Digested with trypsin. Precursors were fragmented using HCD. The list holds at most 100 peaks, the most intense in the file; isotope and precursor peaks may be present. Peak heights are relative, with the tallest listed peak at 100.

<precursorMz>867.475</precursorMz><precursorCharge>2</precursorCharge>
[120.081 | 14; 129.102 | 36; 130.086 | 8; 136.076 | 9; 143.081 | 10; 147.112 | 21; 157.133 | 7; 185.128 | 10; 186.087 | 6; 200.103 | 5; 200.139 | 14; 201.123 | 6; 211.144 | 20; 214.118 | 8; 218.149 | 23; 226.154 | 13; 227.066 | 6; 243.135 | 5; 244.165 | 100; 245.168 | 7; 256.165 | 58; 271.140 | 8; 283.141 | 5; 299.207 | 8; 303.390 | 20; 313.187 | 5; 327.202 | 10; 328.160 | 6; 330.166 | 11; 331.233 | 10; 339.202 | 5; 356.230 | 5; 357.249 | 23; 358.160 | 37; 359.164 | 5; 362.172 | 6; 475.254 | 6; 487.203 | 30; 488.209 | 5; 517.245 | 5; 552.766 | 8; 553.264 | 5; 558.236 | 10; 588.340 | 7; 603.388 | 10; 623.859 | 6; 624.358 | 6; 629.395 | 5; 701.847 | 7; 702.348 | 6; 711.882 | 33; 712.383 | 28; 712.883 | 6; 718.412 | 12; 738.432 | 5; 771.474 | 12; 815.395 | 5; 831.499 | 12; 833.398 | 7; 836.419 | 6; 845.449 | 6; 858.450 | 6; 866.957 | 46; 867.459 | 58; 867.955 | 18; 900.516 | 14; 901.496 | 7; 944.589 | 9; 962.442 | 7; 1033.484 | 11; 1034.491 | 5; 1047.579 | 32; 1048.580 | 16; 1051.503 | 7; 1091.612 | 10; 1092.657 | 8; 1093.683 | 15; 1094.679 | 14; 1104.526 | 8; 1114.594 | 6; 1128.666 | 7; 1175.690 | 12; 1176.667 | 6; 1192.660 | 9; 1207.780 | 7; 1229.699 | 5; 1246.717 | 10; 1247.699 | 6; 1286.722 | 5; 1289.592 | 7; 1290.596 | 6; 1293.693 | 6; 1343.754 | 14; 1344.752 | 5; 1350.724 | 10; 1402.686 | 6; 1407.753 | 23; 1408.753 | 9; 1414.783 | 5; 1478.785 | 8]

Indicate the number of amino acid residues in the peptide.
Peptide length = 17 residues.

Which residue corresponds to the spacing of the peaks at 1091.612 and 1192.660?
The difference is 101.048, which corresponds to threonine (T), residue mass 101.048.

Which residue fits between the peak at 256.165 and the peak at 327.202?
The gap is 71.037, which matches alanine (A), residue mass 71.037.

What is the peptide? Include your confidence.
1) AALAGGTTM(+15.99)IIDFVIPK 90%

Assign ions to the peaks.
[(147.11, "y1+"), (244.17, "y2+"), (357.25, "y3+"), (603.39, "y5+"), (718.41, "y6+"), (831.50, "y7+"), (1091.61, "y9+"), (1192.66, "y10+"), (1350.72, "y12+"), (1407.75, "y13+"), (1478.79, "y14+"), (143.08, "b2+"), (256.17, "b3+"), (327.20, "b4+"), (129.10, "y1-H2O+"), (130.09, "y1-NH3+"), (226.15, "y2-H2O+"), (1128.67, "y10-CH4SO+"), (1343.75, "y13-CH4SO+"), (1414.78, "y14-CH4SO+"), (299.21, "a4+"), (186.09, "int(AGG)"), (313.19, "int(ALAG)"), (362.17, "int(TM(+15.99)I)"), (475.25, "int(TM(+15.99)II)"), (120.08, "imm F"), (245.17, "y2+ iso1"), (1344.75, "y13-CH4SO+ iso1"), (1408.75, "y13+ iso1")]

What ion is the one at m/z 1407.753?
It is y13+ at m/z 1407.753: the last 13 residues (GGTTMIIDFVIPK), charge 1+.

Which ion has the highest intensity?
The ion at m/z 244.165 is y2+, corresponding to the last 2 residues (PK), charge 1+.

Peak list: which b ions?
b2, b3 and b4.